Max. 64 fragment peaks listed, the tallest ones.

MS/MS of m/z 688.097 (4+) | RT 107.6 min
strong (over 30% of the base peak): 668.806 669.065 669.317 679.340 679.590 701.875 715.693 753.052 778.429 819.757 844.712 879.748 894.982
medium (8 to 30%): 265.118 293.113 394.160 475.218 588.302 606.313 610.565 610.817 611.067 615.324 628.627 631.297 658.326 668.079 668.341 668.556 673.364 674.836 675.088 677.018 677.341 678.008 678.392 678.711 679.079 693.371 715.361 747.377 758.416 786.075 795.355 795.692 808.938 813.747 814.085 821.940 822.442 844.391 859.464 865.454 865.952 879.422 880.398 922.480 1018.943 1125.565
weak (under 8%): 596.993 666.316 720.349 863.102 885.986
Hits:
1. YETVLNGENSSGLQQLAYHTVNRR [0.90]
Modified residues: none
Elemental formula: C117H185N37O40
Calculated mass: 2748.3580 Da
Explained intensity: 33%
Backbone bonds with an ion: 10 of 23
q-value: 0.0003
Taxon: Mus musculus
Measured neutral mass: 2748.359 Da
Residues the ladder does not order: Y1-E2, G7-E8, G12-L13, Q14-R24
Peak identities:
693.371,y11++
778.429,y13++ +GL
821.940,y14++ +S
865.454,y15++ +S
922.480,y16++ +N
615.324,y16+++
677.341,y18+++ +GE
715.361,y19+++ +N
753.052,y20+++ +L
786.075,y21+++ +V
819.757,y22+++ +T
293.113,b2 +YE
394.160,b3 +T
606.313,b5 +VL
720.349,b6 +N
475.218,b4-H2O
588.302,b5-H2O
265.118,a2
715.693,y19+++ iso1
822.442,y14++ iso1
865.952,y15++ iso1

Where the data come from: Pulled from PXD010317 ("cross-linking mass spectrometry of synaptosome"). The sample analysed here came from Mus musculus. Sample conditions: run type: fraction series; strain: C57BL/6; material: hippocampus; extract: synaptosome fraction; treatment: DSSO cross-linking; fraction: SCX fraction 18. The enzyme used for digestion was trypsin. MS/MS on LTQ Orbitrap Elite, fragmentation by CID.